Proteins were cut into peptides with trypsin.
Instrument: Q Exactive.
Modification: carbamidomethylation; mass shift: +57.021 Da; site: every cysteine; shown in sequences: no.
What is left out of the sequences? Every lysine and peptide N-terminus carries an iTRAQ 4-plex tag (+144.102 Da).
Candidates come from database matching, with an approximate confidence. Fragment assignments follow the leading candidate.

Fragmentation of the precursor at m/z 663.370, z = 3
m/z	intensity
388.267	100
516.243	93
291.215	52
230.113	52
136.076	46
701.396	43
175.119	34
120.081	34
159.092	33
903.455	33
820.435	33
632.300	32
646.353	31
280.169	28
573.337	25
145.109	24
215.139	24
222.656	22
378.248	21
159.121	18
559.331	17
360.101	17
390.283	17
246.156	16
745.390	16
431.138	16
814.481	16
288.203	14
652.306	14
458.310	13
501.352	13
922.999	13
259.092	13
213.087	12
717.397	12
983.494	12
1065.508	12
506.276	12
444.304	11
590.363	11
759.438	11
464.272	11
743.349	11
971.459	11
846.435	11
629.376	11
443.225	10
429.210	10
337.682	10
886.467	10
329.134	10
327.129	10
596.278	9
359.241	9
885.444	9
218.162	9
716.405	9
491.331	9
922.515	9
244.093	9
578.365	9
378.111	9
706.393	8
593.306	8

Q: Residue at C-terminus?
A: Residue: arginine (R).

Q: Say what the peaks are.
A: y1 +R 175.119 | y3 +LR 444.304 | y3++ 222.656 | y4 +D 559.331 | y4++ 280.169 | y5++ +N[+0.9840] 337.682 | y6 +A 745.390 | y7 +T 846.435 | b1 +T 246.156 | b2 +L 359.241 | b3 +V 458.310 | b4 +D 573.337 | b5 +Q 701.396 | b6 +I 814.481 | a1 218.162 | intact tag 145.109

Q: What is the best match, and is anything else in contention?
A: TLVDQILSQTAN[+0.9840]DLRR, 0.98